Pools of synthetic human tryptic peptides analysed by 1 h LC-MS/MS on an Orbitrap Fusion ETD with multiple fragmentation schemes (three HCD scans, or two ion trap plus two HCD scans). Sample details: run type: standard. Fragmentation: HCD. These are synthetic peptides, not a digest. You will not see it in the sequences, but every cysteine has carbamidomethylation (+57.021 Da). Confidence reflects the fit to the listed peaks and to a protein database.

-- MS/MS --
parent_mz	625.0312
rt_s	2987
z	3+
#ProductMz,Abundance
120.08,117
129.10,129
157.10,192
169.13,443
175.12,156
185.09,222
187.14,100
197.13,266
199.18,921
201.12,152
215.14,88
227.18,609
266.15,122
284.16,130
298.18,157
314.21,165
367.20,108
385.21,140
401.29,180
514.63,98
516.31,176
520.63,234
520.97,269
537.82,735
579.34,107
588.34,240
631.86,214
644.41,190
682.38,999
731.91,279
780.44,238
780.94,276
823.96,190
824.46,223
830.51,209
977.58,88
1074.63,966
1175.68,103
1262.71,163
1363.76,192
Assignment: LLSPVTSTPFSVKDILR, 0.99
Mods: none
Formula: C86H145N21O25
Monoisotopic mass: 1872.0720 Da
Precursor error: -0.1 ppm
Intensity explained: 95%
Fragment matches: 175.12 y(1), 401.29 y(3), 516.31 y(4), 644.41 y(5), 830.51 y(7), 977.58 y(8), 1074.63 y(9), 537.82 y(9)^2+, 1175.68 y(10), 588.34 y(10)^2+, 1262.71 y(11), 631.86 y(11)^2+, 1363.76 y(12), 682.38 y(12)^2+, 731.91 y(13)^2+, 780.44 y(14)^2+, 520.63 y(14)^3+, 823.96 y(15)^2+, 227.18 b(2), 314.21 b(3), 579.34 y(10)-18^2+, 199.18 a(2), 157.10 int SP-28, 169.13 int PV-28, 185.09 int SP, 197.13 int PV, 201.12 int LS, 266.15 int SPV-18, 284.16 int SPV, 298.18 int LSP, 385.21 int SPVT, 120.08 imm. F, 520.97 y(14)^3+ isotope, 780.94 y(14)^2+ isotope, 824.46 y(15)^2+ isotope